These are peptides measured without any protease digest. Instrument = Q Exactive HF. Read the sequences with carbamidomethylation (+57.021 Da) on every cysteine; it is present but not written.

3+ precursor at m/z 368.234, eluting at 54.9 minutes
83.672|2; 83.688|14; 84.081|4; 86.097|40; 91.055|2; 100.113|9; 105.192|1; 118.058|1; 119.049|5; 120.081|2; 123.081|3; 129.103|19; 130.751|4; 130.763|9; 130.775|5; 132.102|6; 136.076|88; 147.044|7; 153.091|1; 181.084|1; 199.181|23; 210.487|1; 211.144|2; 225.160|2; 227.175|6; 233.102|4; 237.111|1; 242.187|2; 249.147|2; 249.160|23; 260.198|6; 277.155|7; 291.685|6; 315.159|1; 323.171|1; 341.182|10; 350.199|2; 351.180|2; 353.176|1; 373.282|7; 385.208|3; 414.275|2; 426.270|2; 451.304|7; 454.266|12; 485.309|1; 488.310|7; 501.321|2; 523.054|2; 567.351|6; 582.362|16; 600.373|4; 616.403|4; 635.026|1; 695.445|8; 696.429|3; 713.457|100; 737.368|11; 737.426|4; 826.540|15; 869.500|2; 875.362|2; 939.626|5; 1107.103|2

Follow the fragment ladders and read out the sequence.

Precursor neutral mass is 1101.680 Da (m/z 368.234, charge state 3+).

The y ladder begins at 19.018 (water plus a proton) and is read from the C-terminus:
y1 132.102: +113.084 = L/I
y2 260.198: +128.096 = K
y3 373.282: +113.084 = L/I
y4 488.310: +115.028 = D
y5 616.403: +128.093 = K
y6 713.457: +97.054 = P
y7 826.540: +113.083 = L/I
y8 939.626: +113.086 = L/I
Intact peptide (MH+) less the final y ion: 163.06 = Y

We match the spectrum to YLLPKDIKL, calculated mass 1101.680 Da. Caveat: nothing in these steps tells L from I.

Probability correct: 0.99
Ions assigned: y6 at 713.457 | immonium Y at 136.076 | immonium L/I at 86.097 | int(LL-CO) at 199.181 | a2 at 249.160 | int(PKDIK) at 582.362 | y7 at 826.540 | int(LPKD) at 454.266 | int(PKD) at 341.182 | y6-H2O at 695.445 | b2 at 277.155 | y4 at 488.310 | y3 at 373.282 | int(LL) at 227.175 | y2 at 260.198 | y1 at 132.102 | y8 at 939.626 | y5 at 616.403 | immonium K-NH3 at 84.081 | y6-NH3 at 696.429 | y2-H2O at 242.187 | int(LP) at 211.144 | int(KDIK) at 485.309